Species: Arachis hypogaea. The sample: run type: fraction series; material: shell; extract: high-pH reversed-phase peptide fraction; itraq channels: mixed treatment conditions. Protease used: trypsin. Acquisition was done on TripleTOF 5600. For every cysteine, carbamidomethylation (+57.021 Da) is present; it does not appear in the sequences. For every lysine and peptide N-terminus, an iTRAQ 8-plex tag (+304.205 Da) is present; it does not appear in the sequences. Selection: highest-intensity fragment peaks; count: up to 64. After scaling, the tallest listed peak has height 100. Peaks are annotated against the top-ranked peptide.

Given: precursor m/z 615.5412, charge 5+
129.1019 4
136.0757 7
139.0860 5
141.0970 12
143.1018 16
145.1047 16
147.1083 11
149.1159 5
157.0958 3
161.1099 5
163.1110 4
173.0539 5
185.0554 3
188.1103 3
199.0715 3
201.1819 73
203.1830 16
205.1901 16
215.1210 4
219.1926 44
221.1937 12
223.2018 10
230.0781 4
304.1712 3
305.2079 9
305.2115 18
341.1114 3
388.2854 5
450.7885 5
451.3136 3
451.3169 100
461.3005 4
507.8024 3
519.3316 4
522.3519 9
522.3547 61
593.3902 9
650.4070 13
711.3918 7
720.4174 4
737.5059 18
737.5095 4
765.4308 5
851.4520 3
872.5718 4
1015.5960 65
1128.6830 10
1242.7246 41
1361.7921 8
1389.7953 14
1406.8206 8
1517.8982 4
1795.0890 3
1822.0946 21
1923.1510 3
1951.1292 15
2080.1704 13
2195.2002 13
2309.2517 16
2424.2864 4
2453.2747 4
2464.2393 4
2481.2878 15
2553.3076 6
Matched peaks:
  136.08 immonium Y
  173.05 internal N(+0.98)G
  230.08 internal N(+0.98)N
  305.21 cleaved tag
  450.79 b2 2+
  451.32 y1
  522.35 y2
  593.39 y3
  650.41 y4
  737.51 b1
  765.43 y5
  851.45 b14 3+
  872.57 a2
  1015.60 b3
  1128.68 b4
  1242.72 b5
  1361.79 a6
  1389.80 b6
  1822.09 b7
  1951.13 b8
  2080.17 b9
  2195.20 b10
  2309.25 b11
  2424.29 b12
  2464.24 b13-NH3
  2481.29 b13
Sequence: KYDLNFKEEN(+0.98)NN(+0.98)GAAK
Chance of being right: 0.50
Other contenders: KYDLNFKEENN(+0.98)N(+0.98)GAAK [0.35]; KYDLNFKEENNN(+0.98)GAAK isolated at M+1 [0.10]